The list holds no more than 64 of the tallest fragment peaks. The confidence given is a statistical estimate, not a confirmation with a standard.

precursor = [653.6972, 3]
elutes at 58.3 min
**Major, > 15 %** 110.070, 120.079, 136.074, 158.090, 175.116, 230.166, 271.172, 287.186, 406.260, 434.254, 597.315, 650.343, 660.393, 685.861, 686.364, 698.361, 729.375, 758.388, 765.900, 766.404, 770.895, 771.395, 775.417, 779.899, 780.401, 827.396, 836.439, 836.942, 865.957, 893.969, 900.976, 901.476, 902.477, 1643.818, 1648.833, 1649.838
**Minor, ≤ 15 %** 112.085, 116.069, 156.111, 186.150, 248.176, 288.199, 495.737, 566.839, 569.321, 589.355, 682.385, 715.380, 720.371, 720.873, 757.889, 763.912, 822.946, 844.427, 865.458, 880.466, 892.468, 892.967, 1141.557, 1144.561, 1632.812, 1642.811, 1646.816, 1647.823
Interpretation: (tmt)-GFYTEK(tmt)DASTLIR
Match confidence: 0.99
Modified residues: a TMT 6/10/11-plex tag on the N-terminus and a TMT 6/10/11-plex tag on K6
Calculated mass: 1958.0879 Da
Precursor error: -9.2 ppm
Matched intensity: 59%
Cleavages seen: 12 of 12
From protein: Calcium/calmodulin-dependent protein kinase type 1D (Camk1d, Q8BW96)
Residues: 114-126
Taxon: Mus musculus
Precursor neutral mass: 1958.070 Da
Order taken from the database: none
Fragment ions:
112.085 → R-NH3 immonium
120.079 → F immonium
136.074 → Y immonium
158.090 → y1-NH3
175.116 → y1
230.166 → cleaved tag
271.172 → y2-NH3
287.186 → b1
288.199 → y2
406.260 → a2
434.254 → b2
566.839 → y8 2+
569.321 → a3
589.355 → y5
597.315 → b3
650.343 → b7 2+
660.393 → y6
685.861 → b8 2+
686.364 → b8 2+ isotope
698.361 → b4
720.371 → b9-H2O 2+
720.873 → b9-H2O 2+ isotope
729.375 → b9 2+
758.388 → y7-NH3
770.895 → b10-H2O 2+
771.395 → b10-H2O 2+ isotope
775.417 → y7
779.899 → b10 2+
780.401 → b10 2+ isotope
827.396 → b5
836.439 → b11 2+
836.942 → y12 2+

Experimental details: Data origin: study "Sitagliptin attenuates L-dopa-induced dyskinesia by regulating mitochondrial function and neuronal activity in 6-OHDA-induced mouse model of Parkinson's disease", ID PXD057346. Species sampled: Mus musculus. The sample: run type: fraction series; material: striatum; mixed conditions: vehicle + L-dopa and sitagliptin + L-dopa; fraction: fraction 09. Proteolysis: trypsin. The fragmentation method was HCD, and the measurements were made on Orbitrap Exploris 240.